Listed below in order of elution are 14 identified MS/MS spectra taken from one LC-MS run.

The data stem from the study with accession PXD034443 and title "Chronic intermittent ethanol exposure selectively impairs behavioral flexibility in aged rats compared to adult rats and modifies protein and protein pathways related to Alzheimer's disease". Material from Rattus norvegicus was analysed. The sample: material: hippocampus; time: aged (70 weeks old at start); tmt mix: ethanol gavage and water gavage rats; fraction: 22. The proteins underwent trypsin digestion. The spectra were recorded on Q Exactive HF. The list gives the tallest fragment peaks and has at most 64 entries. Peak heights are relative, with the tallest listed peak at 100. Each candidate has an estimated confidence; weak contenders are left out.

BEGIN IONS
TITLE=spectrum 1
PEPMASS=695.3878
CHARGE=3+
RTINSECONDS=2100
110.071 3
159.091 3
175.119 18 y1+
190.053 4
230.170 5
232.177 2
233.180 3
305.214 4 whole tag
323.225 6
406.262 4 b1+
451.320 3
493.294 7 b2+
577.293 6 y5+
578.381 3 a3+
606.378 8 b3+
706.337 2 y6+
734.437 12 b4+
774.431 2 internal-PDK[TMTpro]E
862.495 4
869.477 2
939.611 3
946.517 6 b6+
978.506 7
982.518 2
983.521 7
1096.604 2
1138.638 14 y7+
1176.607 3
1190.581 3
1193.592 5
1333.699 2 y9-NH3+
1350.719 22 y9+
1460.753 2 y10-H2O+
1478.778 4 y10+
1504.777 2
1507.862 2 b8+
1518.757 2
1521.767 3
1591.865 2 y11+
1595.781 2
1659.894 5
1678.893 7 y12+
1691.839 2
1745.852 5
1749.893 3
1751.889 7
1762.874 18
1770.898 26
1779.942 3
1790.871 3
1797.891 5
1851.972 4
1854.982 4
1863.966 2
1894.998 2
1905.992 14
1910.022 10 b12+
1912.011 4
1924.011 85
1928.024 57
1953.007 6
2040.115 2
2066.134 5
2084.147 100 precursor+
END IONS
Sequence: [TMTpro]-TSIQPDK[TMTpro]ESTVDR
Chance of being right: 99%
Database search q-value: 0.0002 | Order not fixed by the main ion series: P5-D6, S9-D12
Probably co-isolated: [TMTpro]-IHNAENIQPGEQK[TMTpro]/3 at m/z 696.06, with 451.320 = y1+ | 862.495 = y5+ | 869.477 = b5+ | 983.521 = b6+ | 1096.604 = b7+

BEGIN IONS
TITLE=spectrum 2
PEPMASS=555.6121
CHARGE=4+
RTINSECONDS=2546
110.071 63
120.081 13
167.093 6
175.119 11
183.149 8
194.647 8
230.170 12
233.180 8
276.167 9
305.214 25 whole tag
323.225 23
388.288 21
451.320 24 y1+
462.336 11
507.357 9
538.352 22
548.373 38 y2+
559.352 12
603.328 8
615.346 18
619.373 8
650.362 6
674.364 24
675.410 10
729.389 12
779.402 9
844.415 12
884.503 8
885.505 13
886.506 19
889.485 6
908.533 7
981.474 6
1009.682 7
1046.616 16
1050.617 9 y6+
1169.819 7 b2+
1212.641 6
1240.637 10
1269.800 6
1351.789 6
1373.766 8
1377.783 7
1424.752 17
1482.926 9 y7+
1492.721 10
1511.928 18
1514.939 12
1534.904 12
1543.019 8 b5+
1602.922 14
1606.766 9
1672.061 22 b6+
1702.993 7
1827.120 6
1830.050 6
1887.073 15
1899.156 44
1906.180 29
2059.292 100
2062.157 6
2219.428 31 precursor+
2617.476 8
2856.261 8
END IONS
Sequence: [TMTpro]-K[TMTpro]K[TMTpro]PYLEPK[TMTpro]
Chance of being right: 90%
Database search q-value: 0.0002 | Order not fixed by the main ion series: P3-L5

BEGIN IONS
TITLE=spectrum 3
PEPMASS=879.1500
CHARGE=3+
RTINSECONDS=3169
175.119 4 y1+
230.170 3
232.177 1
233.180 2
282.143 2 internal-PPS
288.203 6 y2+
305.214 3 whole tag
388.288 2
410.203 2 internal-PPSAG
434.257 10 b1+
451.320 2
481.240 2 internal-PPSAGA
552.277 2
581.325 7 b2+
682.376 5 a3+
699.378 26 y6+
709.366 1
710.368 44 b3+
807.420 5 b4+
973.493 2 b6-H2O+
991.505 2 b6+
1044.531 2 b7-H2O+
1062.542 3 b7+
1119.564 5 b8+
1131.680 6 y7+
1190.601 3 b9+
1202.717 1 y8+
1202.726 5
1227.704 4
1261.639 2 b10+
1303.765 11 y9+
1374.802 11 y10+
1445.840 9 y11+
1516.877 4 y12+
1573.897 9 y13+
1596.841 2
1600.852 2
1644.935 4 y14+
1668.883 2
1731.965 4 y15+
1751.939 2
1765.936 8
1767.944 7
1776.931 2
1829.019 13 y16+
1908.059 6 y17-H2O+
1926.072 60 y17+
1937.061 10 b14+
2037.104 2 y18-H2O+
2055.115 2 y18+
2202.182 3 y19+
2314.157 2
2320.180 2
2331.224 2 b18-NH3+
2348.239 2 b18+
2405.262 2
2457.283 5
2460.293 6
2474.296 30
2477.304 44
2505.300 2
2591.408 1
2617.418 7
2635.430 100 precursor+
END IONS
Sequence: [TMTpro]-EFEPPSAGAAATAK[TMTpro]PGQEIR
Chance of being right: 99%
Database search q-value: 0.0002 | Order not fixed by the main ion series: P15-E18

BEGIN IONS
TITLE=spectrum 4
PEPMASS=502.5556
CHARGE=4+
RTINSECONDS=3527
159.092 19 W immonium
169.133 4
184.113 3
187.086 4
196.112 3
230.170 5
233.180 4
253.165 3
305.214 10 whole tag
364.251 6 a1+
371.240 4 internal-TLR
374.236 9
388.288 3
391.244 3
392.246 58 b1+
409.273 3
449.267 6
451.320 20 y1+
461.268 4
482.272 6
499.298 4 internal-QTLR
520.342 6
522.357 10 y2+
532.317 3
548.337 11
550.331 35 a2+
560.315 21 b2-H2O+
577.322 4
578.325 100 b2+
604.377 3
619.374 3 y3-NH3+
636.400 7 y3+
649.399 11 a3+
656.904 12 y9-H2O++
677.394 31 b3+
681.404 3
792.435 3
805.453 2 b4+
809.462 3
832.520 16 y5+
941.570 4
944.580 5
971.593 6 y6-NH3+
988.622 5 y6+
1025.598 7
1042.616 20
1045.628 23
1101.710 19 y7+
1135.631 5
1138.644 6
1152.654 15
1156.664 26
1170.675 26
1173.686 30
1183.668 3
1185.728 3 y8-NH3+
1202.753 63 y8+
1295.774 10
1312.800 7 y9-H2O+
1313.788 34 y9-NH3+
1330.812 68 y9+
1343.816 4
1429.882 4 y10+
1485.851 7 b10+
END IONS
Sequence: [TMTpro]-SWVQTLRPVNAK[TMTpro]
Chance of being right: 99%
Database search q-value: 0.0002 | Order not fixed by the main ion series: P8-V9

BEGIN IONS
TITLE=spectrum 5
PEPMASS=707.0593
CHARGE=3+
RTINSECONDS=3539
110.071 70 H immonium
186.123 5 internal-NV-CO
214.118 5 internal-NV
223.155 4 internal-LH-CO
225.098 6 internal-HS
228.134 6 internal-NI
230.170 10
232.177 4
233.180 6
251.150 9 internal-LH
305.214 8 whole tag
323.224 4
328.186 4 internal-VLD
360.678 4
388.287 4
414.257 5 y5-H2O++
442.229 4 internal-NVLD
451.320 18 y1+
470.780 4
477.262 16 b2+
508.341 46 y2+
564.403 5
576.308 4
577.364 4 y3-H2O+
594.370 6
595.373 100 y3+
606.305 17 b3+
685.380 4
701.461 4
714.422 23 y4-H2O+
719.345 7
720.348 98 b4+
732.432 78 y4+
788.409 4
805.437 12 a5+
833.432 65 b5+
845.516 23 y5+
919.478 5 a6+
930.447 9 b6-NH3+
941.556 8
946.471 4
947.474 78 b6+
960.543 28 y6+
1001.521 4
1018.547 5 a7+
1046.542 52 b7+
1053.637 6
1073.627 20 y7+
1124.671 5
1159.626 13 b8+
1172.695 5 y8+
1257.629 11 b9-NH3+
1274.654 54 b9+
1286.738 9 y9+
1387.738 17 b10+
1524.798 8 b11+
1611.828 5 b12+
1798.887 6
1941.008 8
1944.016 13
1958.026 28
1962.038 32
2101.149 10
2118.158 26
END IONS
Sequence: [TMTpro]-GDENINVLDLHSGK[TMTpro]
Chance of being right: 99%
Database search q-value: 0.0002 | Order not fixed by the main ion series: G1-D2

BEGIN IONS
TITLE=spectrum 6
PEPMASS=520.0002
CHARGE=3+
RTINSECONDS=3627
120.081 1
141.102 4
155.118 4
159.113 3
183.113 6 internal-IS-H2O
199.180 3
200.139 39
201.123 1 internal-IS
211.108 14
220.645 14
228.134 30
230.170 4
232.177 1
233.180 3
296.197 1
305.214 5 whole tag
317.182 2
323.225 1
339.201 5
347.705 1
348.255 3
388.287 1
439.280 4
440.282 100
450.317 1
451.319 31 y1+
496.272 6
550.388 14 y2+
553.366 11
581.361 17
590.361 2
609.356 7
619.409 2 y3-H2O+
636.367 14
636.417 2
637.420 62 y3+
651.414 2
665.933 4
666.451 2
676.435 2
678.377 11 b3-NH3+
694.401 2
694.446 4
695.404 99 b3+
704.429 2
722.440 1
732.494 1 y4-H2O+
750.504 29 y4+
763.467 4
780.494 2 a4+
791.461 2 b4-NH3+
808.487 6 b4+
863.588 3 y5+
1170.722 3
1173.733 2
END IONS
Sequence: [TMTpro]-NLYIISVK[TMTpro]
Chance of being right: 99%
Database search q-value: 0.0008 | Order not fixed by the main ion series: N1-Y3

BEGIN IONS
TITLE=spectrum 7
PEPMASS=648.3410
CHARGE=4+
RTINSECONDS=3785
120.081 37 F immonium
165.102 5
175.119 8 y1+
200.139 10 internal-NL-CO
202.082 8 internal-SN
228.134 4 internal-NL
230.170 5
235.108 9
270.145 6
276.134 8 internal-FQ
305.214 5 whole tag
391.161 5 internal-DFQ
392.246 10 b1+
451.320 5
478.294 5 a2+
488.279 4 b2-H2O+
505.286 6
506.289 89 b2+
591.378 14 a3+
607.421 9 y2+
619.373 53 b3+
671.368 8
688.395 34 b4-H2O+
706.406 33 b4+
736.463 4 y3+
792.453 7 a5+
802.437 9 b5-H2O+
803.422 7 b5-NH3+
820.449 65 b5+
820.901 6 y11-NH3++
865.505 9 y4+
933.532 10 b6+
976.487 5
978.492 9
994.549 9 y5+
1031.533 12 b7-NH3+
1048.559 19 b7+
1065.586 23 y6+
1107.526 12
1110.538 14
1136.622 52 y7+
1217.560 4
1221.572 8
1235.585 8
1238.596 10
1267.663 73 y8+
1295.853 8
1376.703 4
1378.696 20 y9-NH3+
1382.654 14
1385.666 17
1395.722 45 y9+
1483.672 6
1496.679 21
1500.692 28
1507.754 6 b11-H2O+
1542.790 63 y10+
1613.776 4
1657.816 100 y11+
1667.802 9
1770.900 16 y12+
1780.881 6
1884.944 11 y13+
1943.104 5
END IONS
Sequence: [TMTpro]-SNLSNIDFQMAAEEEK[TMTpro]R
Chance of being right: 99%
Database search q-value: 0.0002 | Order not fixed by the main ion series: none

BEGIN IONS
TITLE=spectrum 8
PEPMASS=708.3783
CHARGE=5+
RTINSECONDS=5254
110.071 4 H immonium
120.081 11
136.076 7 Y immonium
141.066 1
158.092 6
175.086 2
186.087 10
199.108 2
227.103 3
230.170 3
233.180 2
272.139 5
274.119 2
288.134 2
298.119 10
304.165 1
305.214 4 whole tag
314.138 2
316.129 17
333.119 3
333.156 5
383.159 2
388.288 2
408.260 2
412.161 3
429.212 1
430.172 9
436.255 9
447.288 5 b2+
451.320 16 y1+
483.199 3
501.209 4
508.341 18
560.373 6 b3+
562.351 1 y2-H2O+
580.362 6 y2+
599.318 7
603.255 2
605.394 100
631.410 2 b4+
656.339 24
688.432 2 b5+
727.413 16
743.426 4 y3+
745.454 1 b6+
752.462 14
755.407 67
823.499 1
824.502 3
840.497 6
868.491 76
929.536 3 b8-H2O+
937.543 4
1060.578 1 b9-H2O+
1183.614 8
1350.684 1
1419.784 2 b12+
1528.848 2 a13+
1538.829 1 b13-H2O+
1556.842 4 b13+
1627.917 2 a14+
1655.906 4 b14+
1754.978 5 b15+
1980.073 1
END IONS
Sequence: [TMTpro]-AALAGGTTMIIDHVVPEPESSLTEAYEK[TMTpro]
Chance of being right: 90%
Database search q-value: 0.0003 | Order not fixed by the main ion series: A1-A2, T7-D12, P16-A25

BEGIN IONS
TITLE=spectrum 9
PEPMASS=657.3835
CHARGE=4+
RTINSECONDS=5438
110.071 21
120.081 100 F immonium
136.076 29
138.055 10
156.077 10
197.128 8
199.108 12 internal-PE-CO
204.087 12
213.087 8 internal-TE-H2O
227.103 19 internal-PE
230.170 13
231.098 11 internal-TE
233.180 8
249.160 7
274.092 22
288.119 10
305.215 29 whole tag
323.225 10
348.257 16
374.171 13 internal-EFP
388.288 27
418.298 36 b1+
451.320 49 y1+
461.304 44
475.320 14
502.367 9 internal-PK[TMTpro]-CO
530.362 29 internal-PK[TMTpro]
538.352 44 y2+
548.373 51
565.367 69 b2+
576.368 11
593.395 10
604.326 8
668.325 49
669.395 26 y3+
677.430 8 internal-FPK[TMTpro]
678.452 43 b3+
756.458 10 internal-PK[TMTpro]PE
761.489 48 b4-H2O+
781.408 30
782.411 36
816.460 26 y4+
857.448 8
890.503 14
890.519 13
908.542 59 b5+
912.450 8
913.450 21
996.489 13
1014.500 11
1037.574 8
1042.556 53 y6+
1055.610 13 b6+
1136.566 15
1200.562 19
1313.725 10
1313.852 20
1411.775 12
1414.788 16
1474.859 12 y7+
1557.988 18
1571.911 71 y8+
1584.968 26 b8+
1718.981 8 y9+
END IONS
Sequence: [TMTpro]-LFITEFPK[TMTpro]PEFMSK[TMTpro]
Chance of being right: 99%
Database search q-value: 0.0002 | Order not fixed by the main ion series: T4-E5, P9-E10

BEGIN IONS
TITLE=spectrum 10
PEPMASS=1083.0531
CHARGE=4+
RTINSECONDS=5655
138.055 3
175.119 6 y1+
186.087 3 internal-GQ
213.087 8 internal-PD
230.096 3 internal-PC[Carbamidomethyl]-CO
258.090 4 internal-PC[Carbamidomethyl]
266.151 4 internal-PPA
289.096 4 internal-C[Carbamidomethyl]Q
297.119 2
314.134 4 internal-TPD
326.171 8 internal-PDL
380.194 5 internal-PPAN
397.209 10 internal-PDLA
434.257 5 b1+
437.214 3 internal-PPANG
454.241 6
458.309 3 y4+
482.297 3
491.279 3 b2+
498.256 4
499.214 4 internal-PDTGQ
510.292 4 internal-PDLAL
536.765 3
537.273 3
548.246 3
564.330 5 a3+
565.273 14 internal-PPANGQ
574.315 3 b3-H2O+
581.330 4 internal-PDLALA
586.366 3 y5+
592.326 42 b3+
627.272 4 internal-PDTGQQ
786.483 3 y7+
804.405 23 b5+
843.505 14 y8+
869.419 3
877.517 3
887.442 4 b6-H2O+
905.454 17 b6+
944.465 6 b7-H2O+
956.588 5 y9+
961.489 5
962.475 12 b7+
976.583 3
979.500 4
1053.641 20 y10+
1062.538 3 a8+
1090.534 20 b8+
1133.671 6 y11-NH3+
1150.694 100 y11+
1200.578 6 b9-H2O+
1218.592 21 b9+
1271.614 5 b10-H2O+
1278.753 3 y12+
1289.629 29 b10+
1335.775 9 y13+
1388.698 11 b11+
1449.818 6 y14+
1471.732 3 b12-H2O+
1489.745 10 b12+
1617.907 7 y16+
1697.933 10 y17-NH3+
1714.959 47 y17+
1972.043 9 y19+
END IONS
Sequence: [TMTpro]-EGTPDTGQQAVTPDLALAC[Carbamidomethyl]QPC[Carbamidomethyl]PPANGQPPLGSLQALVR
Chance of being right: 99%
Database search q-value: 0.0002 | Order not fixed by the main ion series: P4-D5, P13-Q20, P21-C22, P24-A25, S33-L34, A36-V38

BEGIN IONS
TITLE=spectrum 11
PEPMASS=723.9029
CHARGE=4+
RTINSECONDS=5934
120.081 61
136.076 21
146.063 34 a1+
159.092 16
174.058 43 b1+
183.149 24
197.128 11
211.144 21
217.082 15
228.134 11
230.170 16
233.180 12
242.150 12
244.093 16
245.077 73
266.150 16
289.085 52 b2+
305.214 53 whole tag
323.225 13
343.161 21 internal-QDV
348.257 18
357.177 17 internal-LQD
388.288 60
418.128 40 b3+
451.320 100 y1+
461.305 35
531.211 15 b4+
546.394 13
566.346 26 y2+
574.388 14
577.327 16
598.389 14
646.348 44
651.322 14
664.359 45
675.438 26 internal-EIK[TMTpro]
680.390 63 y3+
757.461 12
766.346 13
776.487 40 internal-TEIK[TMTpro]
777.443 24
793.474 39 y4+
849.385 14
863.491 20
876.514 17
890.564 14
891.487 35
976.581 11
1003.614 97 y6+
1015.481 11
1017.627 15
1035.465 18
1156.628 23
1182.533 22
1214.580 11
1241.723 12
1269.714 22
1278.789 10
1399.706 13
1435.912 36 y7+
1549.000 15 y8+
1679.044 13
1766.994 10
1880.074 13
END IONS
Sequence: [Acetyl]-MDELQDVQLTEIK[TMTpro]PLLNDK[TMTpro]
Chance of being right: 99%
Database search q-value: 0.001 | Order not fixed by the main ion series: Q5-E11, P14-L15

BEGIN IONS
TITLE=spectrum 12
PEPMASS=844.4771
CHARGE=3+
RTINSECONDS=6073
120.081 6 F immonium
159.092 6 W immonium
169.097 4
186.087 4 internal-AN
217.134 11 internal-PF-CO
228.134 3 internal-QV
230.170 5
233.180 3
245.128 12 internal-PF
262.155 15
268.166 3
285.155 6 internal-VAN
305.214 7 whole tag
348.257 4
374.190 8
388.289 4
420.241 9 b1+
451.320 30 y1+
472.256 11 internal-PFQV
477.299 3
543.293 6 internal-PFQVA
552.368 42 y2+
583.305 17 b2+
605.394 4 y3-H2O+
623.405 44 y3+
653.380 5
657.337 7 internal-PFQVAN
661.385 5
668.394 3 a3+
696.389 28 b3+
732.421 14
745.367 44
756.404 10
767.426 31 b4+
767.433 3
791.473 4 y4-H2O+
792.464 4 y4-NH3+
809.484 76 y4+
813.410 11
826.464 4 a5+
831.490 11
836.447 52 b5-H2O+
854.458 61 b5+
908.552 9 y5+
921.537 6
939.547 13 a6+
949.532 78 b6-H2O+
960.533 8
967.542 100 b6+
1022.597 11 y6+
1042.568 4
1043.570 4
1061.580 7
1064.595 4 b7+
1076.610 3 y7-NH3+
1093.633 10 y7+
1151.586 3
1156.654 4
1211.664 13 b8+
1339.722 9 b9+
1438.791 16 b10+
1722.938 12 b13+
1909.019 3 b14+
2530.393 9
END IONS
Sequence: [TMTpro]-DYIASLPFQVANVWATK[TMTpro]
Chance of being right: 99%
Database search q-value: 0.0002 | Order not fixed by the main ion series: none

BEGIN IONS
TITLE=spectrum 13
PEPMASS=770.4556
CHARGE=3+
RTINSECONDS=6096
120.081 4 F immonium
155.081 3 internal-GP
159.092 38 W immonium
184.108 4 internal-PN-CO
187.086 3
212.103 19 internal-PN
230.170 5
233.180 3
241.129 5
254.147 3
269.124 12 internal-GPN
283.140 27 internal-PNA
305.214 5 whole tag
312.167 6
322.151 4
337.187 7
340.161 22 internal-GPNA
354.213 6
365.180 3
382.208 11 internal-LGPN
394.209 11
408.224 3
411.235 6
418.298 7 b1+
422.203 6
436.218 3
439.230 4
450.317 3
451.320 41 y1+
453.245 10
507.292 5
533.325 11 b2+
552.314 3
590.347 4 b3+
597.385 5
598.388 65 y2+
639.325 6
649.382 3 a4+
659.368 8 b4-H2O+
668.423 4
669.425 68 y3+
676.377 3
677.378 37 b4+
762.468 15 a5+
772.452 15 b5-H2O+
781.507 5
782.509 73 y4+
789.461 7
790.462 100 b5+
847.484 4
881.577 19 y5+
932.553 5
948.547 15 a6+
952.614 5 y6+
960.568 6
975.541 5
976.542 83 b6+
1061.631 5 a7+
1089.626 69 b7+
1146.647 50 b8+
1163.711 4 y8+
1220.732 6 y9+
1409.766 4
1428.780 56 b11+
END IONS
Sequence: [TMTpro]-LDGSIWLGPNAVLAFK[TMTpro]
Chance of being right: 99%
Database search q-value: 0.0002 | Order not fixed by the main ion series: P9-N10

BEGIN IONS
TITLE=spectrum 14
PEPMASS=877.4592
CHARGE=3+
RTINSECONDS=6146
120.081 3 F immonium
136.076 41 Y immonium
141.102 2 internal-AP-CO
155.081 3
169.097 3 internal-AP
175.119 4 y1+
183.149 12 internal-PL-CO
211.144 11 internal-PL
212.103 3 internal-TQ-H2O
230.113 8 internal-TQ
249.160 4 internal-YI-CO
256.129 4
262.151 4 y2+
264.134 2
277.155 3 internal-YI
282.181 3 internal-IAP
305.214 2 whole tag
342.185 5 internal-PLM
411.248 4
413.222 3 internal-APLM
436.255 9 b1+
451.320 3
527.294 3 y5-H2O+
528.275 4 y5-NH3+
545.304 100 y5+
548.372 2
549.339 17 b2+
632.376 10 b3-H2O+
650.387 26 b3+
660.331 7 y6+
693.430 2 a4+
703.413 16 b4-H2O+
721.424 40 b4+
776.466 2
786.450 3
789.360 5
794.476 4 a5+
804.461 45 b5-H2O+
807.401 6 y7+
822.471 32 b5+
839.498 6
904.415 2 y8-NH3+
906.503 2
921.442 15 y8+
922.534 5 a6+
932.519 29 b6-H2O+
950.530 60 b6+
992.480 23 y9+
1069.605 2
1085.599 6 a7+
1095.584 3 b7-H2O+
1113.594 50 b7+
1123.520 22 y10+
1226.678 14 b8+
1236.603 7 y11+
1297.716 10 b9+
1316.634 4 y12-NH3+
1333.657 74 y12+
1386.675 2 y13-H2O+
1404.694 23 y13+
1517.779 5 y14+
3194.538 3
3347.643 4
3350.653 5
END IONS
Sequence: [TMTpro]-MLTATQYIAPLMANFDPSVSR
Chance of being right: 99%
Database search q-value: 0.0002 | Order not fixed by the main ion series: P17-V19